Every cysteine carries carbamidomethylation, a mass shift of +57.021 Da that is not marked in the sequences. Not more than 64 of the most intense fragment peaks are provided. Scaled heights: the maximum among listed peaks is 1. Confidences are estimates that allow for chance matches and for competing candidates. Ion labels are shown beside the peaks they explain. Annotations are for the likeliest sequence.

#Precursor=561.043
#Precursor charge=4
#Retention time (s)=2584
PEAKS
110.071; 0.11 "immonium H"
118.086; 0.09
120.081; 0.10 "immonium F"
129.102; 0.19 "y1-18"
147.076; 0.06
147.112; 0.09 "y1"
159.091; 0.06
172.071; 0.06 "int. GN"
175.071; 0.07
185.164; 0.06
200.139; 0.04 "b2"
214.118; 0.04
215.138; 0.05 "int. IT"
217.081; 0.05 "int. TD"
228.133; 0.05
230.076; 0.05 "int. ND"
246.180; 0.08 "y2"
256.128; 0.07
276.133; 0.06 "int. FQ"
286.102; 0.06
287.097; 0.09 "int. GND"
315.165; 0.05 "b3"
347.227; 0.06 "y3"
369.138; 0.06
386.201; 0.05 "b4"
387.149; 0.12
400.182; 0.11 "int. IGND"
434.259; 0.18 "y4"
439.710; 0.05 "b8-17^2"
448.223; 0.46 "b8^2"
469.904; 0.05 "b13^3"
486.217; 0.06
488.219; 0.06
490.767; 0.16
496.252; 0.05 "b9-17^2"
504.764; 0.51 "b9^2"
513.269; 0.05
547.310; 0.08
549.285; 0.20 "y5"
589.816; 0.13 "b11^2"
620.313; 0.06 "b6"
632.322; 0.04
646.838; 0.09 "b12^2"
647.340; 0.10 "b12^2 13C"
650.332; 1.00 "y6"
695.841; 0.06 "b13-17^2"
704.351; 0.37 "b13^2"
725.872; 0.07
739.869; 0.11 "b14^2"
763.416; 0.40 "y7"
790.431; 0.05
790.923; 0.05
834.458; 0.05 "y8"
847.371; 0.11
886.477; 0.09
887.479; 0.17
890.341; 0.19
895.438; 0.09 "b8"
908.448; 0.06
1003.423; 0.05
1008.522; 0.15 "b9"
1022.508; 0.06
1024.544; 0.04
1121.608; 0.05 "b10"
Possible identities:
  KADAPHFQIIGNDAITDSTVK	0.99
Mods: none | Formula: C98H157N27O33 | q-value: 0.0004 | Protein: Scavenger receptor cysteine-rich type 1 protein M130-like (LOC116306028, A0A6P8IWY9) | Residues: 1348-1368 | Precursor neutral mass: 2240.143 Da

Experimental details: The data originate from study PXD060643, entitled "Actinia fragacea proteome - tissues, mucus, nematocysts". Organism: Actinia fragacea. Experimental condition: extract: SDT buffer protein extract, trypsin digest. The protease used was trypsin. The measurements used Q Exactive HF as the mass spectrometer and HCD for fragmentation.